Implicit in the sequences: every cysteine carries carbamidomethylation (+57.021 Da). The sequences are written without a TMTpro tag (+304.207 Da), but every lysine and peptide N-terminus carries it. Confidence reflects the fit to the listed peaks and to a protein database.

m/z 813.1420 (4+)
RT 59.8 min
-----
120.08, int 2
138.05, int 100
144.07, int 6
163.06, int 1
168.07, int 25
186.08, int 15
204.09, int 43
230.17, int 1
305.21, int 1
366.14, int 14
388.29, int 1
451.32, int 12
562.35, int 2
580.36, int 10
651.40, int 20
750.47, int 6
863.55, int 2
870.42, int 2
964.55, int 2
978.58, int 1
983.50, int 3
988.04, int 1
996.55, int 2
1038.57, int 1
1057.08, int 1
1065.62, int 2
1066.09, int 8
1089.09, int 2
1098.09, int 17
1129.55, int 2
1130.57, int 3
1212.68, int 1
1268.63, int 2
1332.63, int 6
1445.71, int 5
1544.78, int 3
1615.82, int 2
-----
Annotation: 451.32 is y(1) | 580.36 is y(2) | 651.40 is y(3) | 750.47 is y(4) | 863.55 is y(5) | 978.58 is y(6) | 1065.62 is y(7) | 1212.68 is y(8) | 1129.55 is b(7) | 562.35 is y(2)-H2O | 138.05 is ox HexNAc fragment | 144.07 is ox HexNAc fragment | 168.07 is ox HexNAc-2H2O | 186.08 is ox HexNAc-H2O | 204.09 is ox HexNAc | 366.14 is ox HexHexNAc | 996.55 is Y0++ | 1098.09 is Y1++ | 120.08 is immonium F | 305.21 is cleaved tag
First choice: N[+1257.4494]M[+15.9949]TLFSDLVAEK, probability 0.90
Mods: an N-glycan of composition HexNAc3Hex4 on N1 and oxidation on M2
Error: +0.0 ppm
Matched intensity: 87%
Backbone bonds with an ion: 8 of 11
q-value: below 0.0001
Taxon: Homo sapiens
Stretches of unproven order: N1-L4

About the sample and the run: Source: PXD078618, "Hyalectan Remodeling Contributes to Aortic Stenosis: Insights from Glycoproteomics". Sample from Homo sapiens. Enzymatic digestion was performed using trypsin. Fragmentation was carried out by HCD, with Orbitrap Ascend as the instrument.